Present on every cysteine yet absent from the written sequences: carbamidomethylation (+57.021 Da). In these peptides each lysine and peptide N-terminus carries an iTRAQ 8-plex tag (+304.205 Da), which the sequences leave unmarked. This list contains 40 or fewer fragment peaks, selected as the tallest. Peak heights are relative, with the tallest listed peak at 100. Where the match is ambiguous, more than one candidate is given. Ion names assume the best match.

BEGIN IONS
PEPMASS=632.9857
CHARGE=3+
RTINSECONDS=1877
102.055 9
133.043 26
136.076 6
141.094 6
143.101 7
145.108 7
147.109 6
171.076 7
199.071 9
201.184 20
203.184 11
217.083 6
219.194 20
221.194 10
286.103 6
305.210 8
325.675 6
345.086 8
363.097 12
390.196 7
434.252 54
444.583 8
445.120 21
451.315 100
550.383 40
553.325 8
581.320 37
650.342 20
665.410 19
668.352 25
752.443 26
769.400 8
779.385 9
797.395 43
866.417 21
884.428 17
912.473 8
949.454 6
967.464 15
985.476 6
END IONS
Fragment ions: 451.32 is y1+ | 550.38 is y2+ | 665.41 is y3+ | 752.44 is y4+ | 912.47 is y5+ | 434.25 is b1+ | 581.32 is b2+ | 668.35 is b3+ | 797.40 is b4+ | 884.43 is b5+ | 985.48 is b6+ | 650.34 is b3-H2O+ | 779.39 is b4-H2O+ | 866.42 is b5-H2O+ | 967.46 is b6-H2O+ | 553.33 is a2+ | 769.40 is a4+ | 199.07 is internal-SE-H2O | 217.08 is internal-SE | 345.09 is internal-CSD-H2O | 363.10 is internal-CSD | 102.06 is imm E | 133.04 is imm C(cam) | 305.21 is intact tag
Candidates, best first:
- EFSESTCSDVK (near certain, 99%)
Modified residues: only the fixed ones
Molecular formula: C66[13C]14H129N19[15N]2O29S
Precursor error: -2.3 ppm
Share of listed intensity explained: 78%
Precursor neutral mass: 1895.935 Da
Residues whose order the peaks leave open: none

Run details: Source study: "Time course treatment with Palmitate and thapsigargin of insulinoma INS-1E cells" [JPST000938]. Sample species: Rattus rattus. Experimental condition: material: INS-1E insulinoma cells; strain: INS-1E. Peptides were generated by digestion with trypsin. Fragment spectra were generated by HCD and measured on LTQ Orbitrap Velos.